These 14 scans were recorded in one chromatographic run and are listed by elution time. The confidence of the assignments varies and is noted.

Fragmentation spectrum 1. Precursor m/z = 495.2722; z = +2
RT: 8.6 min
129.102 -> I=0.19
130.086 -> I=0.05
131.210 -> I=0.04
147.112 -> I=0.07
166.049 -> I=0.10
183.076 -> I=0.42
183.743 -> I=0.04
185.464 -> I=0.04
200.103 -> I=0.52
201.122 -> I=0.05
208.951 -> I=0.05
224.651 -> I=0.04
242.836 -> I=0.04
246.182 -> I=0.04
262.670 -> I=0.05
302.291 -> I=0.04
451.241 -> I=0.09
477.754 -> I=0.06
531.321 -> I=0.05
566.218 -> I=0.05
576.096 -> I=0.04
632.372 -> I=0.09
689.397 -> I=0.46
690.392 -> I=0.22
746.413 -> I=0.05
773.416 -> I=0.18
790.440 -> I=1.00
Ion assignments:
147.112  y1 +K
246.182  y2 +V
531.321  y4 +ER
632.372  y5 +T
689.397  y6 +G
790.440  y7 +T
200.103  b2 +AQ
129.102  y1-H2O
130.086  y1-NH3
773.416  y7-NH3
451.241  y8-NH3++
183.076  b2-NH3
Peptide call: AQTGTERVK
Match probability: 0.99
Not ruled out: none found

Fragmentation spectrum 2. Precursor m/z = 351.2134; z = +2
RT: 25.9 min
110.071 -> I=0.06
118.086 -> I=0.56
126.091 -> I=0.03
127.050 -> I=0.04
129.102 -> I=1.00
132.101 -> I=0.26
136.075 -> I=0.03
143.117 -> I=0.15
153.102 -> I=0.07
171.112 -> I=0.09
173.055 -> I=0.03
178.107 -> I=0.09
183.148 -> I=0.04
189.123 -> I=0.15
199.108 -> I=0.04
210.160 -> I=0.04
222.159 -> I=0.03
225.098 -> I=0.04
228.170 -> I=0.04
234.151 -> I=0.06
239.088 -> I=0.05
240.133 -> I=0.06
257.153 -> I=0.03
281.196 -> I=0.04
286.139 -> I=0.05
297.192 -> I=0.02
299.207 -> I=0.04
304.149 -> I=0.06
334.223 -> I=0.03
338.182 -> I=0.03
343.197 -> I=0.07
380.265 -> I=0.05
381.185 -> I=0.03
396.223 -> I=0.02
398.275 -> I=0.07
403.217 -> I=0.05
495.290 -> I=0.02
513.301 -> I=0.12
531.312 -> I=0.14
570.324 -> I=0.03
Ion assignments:
118.086  y1 +V
531.312  y5
171.112  b2 +IG
286.139  b3 +D
228.170  y2-H2O
299.207  y3-H2O
398.275  y4-H2O
513.301  y5-H2O
257.153  y5-H2O++
570.324  y6-H2O
153.102  b2-H2O
143.117  a2
Peptide call: IGDVAKV
Match probability: 0.75
Not ruled out: other (confidence 0.25)

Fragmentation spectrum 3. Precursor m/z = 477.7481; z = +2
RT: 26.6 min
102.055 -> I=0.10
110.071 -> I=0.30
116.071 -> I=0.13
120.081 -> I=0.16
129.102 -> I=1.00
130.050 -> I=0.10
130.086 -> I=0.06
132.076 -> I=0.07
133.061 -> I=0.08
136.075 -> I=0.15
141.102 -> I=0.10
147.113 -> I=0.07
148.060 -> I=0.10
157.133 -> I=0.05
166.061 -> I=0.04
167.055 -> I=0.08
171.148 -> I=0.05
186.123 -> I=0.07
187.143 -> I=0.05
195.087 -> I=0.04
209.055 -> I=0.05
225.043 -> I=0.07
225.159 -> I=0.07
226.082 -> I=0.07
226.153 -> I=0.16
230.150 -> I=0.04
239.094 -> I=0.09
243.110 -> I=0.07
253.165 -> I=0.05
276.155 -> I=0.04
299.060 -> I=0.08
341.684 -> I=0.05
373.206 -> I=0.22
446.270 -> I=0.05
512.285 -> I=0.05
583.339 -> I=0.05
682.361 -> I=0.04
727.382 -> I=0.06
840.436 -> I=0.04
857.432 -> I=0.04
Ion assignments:
148.060  y1 +E
276.155  y2 +K
373.206  y3 +P
583.339  y5 +PL
840.436  y7 +QE
243.110  b2 +NQ
130.050  y1-H2O
226.082  b2-NH3
102.055  imm. E
Peptide call: NQEPLPKE
Match probability: 0.99
Not ruled out: none found

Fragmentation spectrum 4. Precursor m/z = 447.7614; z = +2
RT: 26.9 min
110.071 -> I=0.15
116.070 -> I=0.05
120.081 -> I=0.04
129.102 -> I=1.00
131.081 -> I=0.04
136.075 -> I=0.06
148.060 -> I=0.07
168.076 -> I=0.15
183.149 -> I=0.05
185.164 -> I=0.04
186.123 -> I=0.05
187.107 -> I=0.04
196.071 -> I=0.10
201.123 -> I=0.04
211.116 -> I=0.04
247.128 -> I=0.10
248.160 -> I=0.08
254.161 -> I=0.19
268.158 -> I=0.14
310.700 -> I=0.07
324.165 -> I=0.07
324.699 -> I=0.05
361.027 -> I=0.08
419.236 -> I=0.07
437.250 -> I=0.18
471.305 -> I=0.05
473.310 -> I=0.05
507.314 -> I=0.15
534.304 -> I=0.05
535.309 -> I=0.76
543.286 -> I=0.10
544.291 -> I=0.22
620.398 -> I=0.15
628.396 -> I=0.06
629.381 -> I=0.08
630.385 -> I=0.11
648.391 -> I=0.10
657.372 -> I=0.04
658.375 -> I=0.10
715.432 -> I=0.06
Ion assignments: nothing assigned
Peptide call: unknown

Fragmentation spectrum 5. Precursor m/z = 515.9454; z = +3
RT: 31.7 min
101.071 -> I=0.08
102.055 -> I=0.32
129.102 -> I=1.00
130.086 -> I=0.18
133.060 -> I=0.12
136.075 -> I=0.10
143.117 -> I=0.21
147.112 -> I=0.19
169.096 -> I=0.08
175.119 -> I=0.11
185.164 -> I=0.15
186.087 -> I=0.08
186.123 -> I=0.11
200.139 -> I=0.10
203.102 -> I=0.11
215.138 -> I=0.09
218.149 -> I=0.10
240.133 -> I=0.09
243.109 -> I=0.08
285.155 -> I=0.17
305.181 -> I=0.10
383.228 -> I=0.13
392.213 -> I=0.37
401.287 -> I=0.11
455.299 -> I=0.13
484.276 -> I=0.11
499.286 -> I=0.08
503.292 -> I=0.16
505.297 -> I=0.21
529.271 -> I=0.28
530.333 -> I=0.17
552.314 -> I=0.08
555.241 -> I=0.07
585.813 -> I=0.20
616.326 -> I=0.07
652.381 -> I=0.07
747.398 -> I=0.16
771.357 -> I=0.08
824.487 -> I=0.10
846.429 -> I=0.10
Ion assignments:
147.112  y1 +K
218.149  y2 +A
305.181  y3 +S
392.213  y4 +S
505.297  y5 +I
747.398  y7 +NQ
455.299  b4
129.102  y1-H2O
130.086  y1-NH3
200.139  y2-H2O
616.326  y6-NH3
552.314  b5-NH3
652.381  b6-H2O
101.071  imm. Q
102.055  imm. E
Peptide call: KINVNTENQISSAK
Match probability: 0.99
Not ruled out: none found

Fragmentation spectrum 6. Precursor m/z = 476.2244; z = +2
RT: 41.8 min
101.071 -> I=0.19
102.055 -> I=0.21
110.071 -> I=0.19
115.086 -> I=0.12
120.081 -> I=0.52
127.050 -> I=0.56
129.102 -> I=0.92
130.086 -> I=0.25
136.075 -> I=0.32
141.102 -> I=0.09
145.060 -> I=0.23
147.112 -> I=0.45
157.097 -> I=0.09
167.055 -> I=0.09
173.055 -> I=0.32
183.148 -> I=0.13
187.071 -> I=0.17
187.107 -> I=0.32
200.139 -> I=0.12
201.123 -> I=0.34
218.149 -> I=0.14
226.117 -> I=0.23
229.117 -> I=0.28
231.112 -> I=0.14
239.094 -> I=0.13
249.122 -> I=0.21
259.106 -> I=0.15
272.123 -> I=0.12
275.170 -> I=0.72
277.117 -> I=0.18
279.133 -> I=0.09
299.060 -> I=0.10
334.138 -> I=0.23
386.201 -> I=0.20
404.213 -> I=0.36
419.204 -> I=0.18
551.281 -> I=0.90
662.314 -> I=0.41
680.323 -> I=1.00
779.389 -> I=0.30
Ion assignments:
147.112  y1 +K
218.149  y2 +A
275.170  y3 +G
404.213  y4 +E
551.281  y5 +F
680.323  y6 +E
779.389  y7 +V
173.055  b2 +GD
272.123  b3 +V
129.102  y1-H2O
130.086  y1-NH3
200.139  y2-H2O
201.123  y2-NH3
386.201  y4-H2O
662.314  y6-H2O
145.060  a2
187.071  int EG
229.117  int VE
249.122  int EF-CO
259.106  int EF-H2O
277.117  int EF
334.138  int FEG
102.055  imm. E
120.081  imm. F
Peptide call: GDVEFEGAK
Match probability: 0.99
Not ruled out: none found

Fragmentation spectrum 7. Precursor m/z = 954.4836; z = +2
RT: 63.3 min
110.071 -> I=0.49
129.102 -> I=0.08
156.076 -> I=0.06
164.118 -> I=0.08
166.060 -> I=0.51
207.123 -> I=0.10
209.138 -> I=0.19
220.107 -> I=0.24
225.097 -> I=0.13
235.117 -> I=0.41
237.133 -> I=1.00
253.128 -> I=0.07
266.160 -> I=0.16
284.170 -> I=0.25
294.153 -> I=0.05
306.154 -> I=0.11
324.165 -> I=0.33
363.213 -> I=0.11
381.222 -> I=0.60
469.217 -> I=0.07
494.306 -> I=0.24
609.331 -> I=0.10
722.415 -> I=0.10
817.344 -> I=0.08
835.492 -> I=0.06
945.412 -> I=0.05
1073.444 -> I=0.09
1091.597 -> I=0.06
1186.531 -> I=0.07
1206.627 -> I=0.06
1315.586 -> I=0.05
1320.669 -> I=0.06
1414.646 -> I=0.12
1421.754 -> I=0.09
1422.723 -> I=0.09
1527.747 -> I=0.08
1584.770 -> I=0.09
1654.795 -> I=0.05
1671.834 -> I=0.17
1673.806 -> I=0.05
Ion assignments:
284.170  y2 +HK
381.222  y3 +P
494.306  y4 +L
609.331  y5 +D
722.415  y6 +L
835.492  y7 +I
1091.597  y9 +QQ
1206.627  y10 +D
1320.669  y11 +N
1421.754  y12 +T
1584.770  y13 +Y
1671.834  y14 +S
237.133  b2 +VH
324.165  b3 +S
817.344  b7
945.412  b8 +Q
1073.444  b9 +Q
1186.531  b10 +I
1414.646  b12 +LD
1527.747  b13 +L
129.102  y1-H2O
266.160  y2-H2O
363.213  y3-H2O
1654.795  y14-NH3
306.154  b3-H2O
469.217  b4-H2O
209.138  a2
207.123  int PH-CO
225.097  int HS
235.117  int PH
110.071  imm. H
Peptide call: VHSYTNDQQILDLPHK
Match probability: 0.99
Not ruled out: none found

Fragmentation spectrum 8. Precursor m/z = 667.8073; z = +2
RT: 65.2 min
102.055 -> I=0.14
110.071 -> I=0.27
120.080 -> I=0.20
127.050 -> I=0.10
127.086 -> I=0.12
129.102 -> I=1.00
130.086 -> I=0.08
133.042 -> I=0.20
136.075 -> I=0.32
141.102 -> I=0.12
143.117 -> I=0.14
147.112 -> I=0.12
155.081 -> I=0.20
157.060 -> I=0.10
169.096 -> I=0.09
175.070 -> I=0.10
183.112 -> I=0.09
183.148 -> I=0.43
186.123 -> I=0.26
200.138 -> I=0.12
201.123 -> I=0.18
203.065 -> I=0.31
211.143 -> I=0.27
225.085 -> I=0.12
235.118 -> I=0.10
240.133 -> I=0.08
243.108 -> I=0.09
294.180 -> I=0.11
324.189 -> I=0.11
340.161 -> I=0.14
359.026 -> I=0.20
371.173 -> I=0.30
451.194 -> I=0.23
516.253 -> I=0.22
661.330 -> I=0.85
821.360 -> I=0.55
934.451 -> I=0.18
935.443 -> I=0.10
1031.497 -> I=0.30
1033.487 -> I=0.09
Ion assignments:
147.112  y1 +K
451.194  y4 +C(cam)GS
661.330  y6 +PL
821.360  y7 +C(cam)
934.451  y8 +L
1031.497  y9 +P
516.253  y9++
203.065  b2 +SD
129.102  y1-H2O
130.086  y1-NH3
175.070  a2
371.173  int PLC(cam)
133.042  imm. C(cam)
Peptide call: SDTPLC(cam)PLC(cam)GSK
Match probability: 0.99
Not ruled out: none found

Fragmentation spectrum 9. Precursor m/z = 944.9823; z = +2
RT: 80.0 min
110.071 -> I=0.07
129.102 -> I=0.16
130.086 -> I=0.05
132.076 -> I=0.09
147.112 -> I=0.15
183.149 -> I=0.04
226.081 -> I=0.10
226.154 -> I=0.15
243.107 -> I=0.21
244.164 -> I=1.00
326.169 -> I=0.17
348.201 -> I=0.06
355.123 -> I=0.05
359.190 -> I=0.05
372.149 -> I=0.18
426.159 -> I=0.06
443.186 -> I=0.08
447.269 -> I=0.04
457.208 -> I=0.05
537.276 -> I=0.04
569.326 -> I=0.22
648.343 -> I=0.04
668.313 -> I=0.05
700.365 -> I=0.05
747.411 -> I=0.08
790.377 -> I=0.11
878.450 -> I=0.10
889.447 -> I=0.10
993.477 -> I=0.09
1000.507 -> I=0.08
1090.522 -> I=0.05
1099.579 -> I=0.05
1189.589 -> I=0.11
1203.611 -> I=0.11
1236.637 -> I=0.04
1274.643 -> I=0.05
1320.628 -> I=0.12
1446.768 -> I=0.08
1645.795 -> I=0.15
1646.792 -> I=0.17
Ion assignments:
147.112  y1 +K
244.164  y2 +P
359.190  y3 +D
569.326  y5 +PL
700.365  y6 +M
1000.507  y9 +SNV
1099.579  y10 +V
1236.637  y11 +H
1446.768  y13 +PI
243.107  b2 +NQ
372.149  b3 +E
443.186  b4 +A
790.377  b7 +PIH
889.447  b8 +V
1090.522  b10 +SN
1189.589  b11 +V
1320.628  b12 +M
1645.795  b15 +PLD
129.102  y1-H2O
130.086  y1-NH3
226.154  y2-H2O
226.081  b2-NH3
355.123  b3-NH3
426.159  b4-NH3
326.169  int PLD
348.201  int PIH
447.269  int PIHV
457.208  int MPLD
648.343  int PIHVSN
110.071  imm. H
1646.792  b15 isotope
Peptide call: NQEAPIHVSNVMPLDPK
Match probability: 0.99
Not ruled out: none found

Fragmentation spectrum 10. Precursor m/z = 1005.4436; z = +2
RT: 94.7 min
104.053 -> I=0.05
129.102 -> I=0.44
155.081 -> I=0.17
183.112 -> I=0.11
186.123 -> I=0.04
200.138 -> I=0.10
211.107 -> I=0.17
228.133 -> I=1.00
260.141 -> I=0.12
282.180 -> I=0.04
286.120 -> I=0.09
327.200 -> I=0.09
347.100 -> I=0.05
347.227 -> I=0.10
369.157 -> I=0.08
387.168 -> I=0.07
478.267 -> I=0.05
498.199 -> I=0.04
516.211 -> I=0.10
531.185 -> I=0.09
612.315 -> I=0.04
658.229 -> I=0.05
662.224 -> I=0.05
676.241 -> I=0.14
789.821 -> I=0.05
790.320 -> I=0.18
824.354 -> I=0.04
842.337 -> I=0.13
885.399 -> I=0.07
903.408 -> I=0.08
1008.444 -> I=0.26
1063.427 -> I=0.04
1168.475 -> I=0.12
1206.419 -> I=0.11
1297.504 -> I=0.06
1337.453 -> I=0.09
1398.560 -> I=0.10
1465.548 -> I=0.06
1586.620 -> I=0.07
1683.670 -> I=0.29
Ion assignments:
347.227  y3 +KLS
478.267  y4 +M
824.354  y7 +C(cam)GE
1008.444  y9 +PS
1168.475  y10 +C(cam)
1297.504  y11 +E
1398.560  y12 +T
1586.620  y14 +GM
1683.670  y15 +P
842.337  y15++
228.133  b2 +LN
327.200  b3 +V
612.315  b6 +PGM
211.107  b2-NH3
200.138  a2
155.081  int PG
260.141  int MK
286.120  int PGM
347.100  int C(cam)GE
387.168  int PGMT
516.211  int PGMTE
531.185  int PSC(cam)GE
662.224  int PSC(cam)GEM
676.241  int PGMTEC(cam)
104.053  imm. M
Peptide call: LNVPGMTEC(cam)PSC(cam)GEMKLS
Match probability: 0.99
Not ruled out: none found

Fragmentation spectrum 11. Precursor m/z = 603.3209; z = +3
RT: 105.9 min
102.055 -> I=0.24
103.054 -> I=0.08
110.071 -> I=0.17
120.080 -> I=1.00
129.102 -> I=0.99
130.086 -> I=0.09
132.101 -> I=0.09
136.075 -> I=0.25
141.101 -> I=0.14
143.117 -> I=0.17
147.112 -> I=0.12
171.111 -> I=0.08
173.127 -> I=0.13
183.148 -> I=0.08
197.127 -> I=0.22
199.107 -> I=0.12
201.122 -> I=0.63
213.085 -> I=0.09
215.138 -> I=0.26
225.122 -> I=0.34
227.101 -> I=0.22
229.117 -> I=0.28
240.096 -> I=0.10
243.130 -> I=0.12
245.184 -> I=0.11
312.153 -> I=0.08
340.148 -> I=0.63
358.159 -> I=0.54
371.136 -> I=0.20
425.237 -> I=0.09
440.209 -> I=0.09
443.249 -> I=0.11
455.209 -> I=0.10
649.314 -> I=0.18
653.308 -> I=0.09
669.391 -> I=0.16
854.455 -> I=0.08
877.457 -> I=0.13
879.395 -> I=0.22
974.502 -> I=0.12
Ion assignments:
147.112  y1 +K
653.308  y5
879.395  y7 +PE
440.209  y7++
171.111  b2 +GI
669.391  b6
129.102  y1-H2O
130.086  y1-NH3
141.101  b3-H2O++
143.117  a2
340.148  int EID-H2O
358.159  int EID
455.209  int PEID
102.055  imm. E
120.080  imm. F
136.075  imm. Y
Peptide call: GIKEQLIFPEIDYDK
Match probability: 0.80
Not ruled out: other (confidence 0.20)

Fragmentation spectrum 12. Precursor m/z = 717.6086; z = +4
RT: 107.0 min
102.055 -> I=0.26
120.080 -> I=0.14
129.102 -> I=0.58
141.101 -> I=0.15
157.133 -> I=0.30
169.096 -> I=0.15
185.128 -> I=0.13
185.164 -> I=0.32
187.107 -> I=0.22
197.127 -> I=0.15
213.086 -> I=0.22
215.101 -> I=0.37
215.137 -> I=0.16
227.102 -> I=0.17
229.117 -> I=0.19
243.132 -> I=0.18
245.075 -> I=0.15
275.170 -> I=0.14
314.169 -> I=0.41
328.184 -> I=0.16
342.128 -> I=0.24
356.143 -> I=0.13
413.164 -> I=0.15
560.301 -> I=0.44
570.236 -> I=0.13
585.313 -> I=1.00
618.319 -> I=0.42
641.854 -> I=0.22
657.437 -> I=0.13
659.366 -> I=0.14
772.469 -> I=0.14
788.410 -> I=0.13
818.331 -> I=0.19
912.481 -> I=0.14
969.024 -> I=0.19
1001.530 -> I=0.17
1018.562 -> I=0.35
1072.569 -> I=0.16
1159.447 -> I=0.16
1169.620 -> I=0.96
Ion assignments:
657.437  y6
772.469  y7 +D
1001.530  y9 +ND
1072.569  y10 +A
1169.620  y11 +P
585.313  y11++
641.854  y12++ +I
328.184  b3 +IVD
818.331  b7
1159.447  b10 +PDE
129.102  y1-H2O
185.164  a2
314.169  int DVV
342.128  int PDE
570.236  int PDEID
102.055  imm. E
Peptide call: IVDTNC(cam)DPDEIDVVIPANDDAIRAVK
Match probability: 0.90
Not ruled out: none found

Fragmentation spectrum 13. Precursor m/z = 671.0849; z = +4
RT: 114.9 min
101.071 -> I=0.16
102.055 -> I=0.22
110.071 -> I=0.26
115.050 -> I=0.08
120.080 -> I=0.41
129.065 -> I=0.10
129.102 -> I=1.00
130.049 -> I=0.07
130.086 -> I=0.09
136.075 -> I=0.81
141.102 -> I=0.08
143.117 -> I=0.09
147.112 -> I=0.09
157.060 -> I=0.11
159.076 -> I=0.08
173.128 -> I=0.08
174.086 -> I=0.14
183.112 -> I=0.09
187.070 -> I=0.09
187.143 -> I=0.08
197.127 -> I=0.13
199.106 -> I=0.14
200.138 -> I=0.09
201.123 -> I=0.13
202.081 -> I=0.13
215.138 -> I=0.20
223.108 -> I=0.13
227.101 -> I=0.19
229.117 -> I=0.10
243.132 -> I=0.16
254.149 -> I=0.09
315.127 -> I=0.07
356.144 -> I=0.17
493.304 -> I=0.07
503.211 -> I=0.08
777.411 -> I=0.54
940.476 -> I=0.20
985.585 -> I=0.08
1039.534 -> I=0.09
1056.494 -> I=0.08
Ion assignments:
147.112  y1 +K
777.411  y6
940.476  y7 +Y
1039.534  y8 +V
202.081  b2 +NS
129.102  y1-H2O
130.086  y1-NH3
1056.494  b19-H2O++
174.086  a2
356.144  int PEE
503.211  int PEEF
101.071  imm. Q
102.055  imm. E
120.080  imm. F
136.075  imm. Y
Peptide call: NSSASYEEAVKYALQVYPEEFKK picked at isotope +1
Match probability: 0.60
Not ruled out: other (confidence 0.40)

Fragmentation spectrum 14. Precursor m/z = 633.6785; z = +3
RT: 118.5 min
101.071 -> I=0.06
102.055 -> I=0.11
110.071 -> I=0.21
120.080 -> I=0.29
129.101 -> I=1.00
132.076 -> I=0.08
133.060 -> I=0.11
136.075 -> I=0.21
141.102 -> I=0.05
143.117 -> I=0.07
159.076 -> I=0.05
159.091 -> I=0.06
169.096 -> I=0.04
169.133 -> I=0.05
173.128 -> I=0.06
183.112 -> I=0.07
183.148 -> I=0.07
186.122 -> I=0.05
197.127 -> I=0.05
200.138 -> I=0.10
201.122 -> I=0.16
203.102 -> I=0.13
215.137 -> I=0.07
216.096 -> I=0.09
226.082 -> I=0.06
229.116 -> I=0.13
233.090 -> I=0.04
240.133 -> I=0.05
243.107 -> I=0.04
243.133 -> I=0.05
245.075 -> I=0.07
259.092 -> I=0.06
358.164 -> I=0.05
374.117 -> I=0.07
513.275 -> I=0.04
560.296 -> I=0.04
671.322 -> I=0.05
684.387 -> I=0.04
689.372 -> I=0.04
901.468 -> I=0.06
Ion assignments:
203.102  y2 +PS
560.296  y6
229.116  b2 +ID
358.164  b3 +E
671.322  b6 +ELA
201.122  a2
101.071  imm. Q
102.055  imm. E
159.091  imm. W
Peptide call: IDEELALKWLQTGAKPS
Match probability: 0.75
Not ruled out: other (confidence 0.25)

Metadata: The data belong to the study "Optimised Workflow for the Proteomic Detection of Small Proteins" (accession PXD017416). The biological material was derived from Bacillus subtilis subsp. subtilis str. 168. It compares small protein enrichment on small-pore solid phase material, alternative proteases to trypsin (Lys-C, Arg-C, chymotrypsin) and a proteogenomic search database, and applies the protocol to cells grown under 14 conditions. Sample conditions: strain: 168 trp+; material: cells (intracellular proteins); extract: Lys-C digest; method: Q Exactive, HCD. Protease: trypsin. The fragments were produced by HCD.